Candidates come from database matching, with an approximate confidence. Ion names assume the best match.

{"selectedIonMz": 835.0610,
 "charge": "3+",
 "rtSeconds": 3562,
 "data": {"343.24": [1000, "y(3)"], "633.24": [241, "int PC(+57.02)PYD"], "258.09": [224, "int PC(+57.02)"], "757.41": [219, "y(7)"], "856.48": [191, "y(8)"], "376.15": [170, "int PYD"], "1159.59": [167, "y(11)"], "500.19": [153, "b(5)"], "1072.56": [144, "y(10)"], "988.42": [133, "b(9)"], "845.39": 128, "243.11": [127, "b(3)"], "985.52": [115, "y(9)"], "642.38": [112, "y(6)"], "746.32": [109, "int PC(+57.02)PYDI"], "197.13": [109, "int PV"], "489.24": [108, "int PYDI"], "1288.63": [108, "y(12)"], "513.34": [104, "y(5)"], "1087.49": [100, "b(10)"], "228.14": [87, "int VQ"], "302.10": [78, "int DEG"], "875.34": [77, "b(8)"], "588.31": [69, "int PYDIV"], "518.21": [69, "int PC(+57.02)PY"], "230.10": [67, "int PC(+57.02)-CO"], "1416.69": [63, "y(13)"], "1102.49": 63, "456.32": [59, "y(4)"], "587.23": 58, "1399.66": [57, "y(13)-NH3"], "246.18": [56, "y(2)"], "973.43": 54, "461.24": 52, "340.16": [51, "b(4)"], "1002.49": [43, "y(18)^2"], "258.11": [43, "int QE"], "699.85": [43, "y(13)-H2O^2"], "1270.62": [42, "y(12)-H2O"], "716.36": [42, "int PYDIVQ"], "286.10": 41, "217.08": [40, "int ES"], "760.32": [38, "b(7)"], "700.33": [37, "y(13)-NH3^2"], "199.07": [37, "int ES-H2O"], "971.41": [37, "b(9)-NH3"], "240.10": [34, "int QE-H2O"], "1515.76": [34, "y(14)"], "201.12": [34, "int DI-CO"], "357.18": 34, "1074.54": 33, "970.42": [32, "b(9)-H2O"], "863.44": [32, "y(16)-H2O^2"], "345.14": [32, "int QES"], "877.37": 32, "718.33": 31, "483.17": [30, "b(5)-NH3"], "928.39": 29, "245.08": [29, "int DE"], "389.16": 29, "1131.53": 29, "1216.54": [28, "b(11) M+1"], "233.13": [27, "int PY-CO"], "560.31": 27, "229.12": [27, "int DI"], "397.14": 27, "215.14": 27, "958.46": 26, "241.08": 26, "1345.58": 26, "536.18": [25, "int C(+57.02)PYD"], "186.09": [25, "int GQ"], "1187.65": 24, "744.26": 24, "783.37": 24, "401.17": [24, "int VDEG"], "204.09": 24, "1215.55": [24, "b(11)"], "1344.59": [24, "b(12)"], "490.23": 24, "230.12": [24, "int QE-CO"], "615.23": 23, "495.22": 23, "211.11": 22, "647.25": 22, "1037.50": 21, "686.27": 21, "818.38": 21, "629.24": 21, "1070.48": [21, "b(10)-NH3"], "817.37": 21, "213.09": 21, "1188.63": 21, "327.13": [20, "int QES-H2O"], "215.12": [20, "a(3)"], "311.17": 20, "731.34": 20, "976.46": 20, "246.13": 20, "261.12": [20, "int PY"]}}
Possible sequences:
- GGQPC(+57.02)PYDIVQESSEVDEGIPVK	99%
Calculated monoisotopic mass: 2502.1584 Da
Matched intensity: 82%
Bond coverage: 18 of 22
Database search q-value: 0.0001

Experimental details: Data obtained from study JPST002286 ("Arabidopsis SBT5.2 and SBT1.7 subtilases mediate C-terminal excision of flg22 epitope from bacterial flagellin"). Apoplastic fluid or o-chlorophenol-extracted culture medium proteins (or gel pieces) reduced with TCEP, alkylated, Lys-C/trypsin digested, C18 desalted; flagellin digests extracted without trypsin. Nano-LC C18, Q Exactive DDA, HCD top10. Sample conditions: organism: Arabidopsis thaliana; strain: Columbia; material: submerged culture medium; genotype: wild type; medium: B5 liquid medium with 1% sucrose; extract: Lys-C/trypsin digest. Proteolytic enzyme: trypsin. Instrument and fragmentation method: Q Exactive, HCD.